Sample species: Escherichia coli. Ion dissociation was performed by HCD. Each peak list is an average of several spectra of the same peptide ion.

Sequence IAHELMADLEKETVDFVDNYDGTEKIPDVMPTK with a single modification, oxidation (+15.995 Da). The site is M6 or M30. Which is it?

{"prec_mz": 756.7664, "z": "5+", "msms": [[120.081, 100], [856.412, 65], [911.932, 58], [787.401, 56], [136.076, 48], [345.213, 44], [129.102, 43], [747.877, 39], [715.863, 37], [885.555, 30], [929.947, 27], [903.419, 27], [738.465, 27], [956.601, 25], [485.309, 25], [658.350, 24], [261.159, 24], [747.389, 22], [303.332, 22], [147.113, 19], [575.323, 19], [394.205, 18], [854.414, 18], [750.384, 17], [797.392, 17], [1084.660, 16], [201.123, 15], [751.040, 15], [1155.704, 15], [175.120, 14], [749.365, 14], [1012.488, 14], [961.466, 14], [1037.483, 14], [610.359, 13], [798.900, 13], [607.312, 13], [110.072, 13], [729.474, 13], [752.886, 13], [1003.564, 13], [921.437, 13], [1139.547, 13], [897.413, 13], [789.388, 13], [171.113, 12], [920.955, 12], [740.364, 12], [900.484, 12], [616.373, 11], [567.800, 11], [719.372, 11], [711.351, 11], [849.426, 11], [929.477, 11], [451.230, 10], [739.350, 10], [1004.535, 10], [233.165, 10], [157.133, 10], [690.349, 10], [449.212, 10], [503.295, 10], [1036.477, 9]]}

With the modification at M6, the peptide reads IAHELM(ox)ADLEKETVDFVDNYDGTEKIPDVMPTK. The assignment to M6 agrees with y_7 at 787.401, b_15++ at 856.412 and y_16++ at 911.932, while the assignment to M30 does not.

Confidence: firm, 99%
Explained peaks:
147.113 → y_1 +K
345.213 → y_3 +PT
575.323 → y_5 +VM
690.349 → y_6 +D
787.401 → y_7 +P
394.205 → y_7++
900.484 → y_8 +I
658.350 → y_12++
715.863 → y_13++ +D
797.392 → y_14++ +Y
854.414 → y_15++ +N
911.932 → y_16++ +D
961.466 → y_17++ +V
451.230 → b_4
711.351 → b_6 +LM(ox)
897.413 → b_8 +AD
449.212 → b_8++
1139.547 → b_10 +LE
749.365 → b_13++ +KET
798.900 → b_14++ +V
856.412 → b_15++ +D
929.947 → b_16++ +F
129.102 → y_1-H2O
903.419 → y_16-NH3++
740.364 → b_13-H2O++
921.437 → b_16-NH3++
157.133 → a_2
201.123 → internal TV
110.072 → imm H
120.081 → imm F
136.076 → imm Y